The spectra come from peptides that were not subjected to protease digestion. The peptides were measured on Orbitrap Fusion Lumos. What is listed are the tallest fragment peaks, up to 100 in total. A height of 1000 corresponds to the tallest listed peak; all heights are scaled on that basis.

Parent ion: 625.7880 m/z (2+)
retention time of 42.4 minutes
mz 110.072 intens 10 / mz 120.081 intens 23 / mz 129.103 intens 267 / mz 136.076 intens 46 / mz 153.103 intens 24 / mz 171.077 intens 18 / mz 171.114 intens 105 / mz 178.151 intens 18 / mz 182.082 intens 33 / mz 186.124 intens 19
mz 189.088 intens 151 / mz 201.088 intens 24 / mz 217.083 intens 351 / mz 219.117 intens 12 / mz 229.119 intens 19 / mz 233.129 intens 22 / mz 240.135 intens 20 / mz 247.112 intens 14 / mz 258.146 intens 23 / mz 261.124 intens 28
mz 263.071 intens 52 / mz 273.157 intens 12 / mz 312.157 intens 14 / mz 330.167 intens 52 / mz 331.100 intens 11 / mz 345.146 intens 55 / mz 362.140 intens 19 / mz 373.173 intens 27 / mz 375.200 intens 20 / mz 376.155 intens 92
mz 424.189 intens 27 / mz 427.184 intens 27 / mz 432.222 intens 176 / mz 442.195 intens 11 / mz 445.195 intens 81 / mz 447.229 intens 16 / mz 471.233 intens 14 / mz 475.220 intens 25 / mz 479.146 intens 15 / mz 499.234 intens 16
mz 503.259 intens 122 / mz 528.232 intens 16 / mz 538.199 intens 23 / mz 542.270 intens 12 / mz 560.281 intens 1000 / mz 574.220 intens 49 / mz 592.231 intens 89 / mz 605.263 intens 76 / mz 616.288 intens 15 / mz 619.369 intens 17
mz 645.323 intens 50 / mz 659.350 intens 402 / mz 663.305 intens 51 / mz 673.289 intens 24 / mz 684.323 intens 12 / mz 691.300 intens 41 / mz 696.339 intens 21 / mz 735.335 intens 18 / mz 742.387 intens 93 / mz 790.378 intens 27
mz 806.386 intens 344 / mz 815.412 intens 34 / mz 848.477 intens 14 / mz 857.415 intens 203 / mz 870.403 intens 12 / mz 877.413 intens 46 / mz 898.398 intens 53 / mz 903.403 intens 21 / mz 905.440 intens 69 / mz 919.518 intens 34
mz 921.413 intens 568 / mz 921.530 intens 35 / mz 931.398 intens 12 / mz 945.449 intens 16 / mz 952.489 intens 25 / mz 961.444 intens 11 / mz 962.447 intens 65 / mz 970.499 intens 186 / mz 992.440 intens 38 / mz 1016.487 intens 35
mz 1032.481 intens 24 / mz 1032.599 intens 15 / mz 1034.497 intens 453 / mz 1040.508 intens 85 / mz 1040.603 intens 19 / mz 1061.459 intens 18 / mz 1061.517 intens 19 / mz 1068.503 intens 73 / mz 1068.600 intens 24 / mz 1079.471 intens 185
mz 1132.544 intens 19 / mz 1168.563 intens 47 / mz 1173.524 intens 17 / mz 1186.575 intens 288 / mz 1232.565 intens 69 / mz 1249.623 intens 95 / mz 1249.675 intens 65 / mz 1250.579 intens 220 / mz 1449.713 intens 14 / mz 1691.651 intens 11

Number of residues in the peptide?
Peptide length = 12 residues.

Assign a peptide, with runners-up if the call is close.
SELDM(+15.99)VGAGREA, 99%

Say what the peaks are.
560.281 y6+
921.413 y9+
1034.497 y10+
659.350 y7+
217.083 b2+
806.386 y8+
1250.579 precursor+
857.415 y9-CH4SO+
970.499 y10-CH4SO+
432.222 y4+
189.088 a2+
503.259 y5+
742.387 y8-CH4SO+
376.155 LDM(+15.99) internal
592.231 b5+
445.195 b4+
263.071 DM(+15.99) internal
330.167 b3+
663.305 a6+
574.220 b5-H2O+
691.300 b6+
1016.487 y10-H2O+
427.184 b4-H2O+
475.220 LDM(+15.99)V internal
1032.481 b10+
673.289 b6-H2O+
201.088 y2-H2O+
903.403 y9-H2O+
375.200 y3+
362.140 DM(+15.99)V internal
229.119 LD internal
528.232 b5-CH4SO+
312.157 b3-H2O+
247.112 M(+15.99)V internal
542.270 y6-H2O+
219.117 M(+15.99)V-CO internal
684.323 b7-CH4SO+

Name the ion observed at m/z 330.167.
m/z 330.167 is identified as b3+, representing the first 3 residues (SEL), charge 1+.

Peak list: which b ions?
b2, b3, b4, b5, b6 and b10.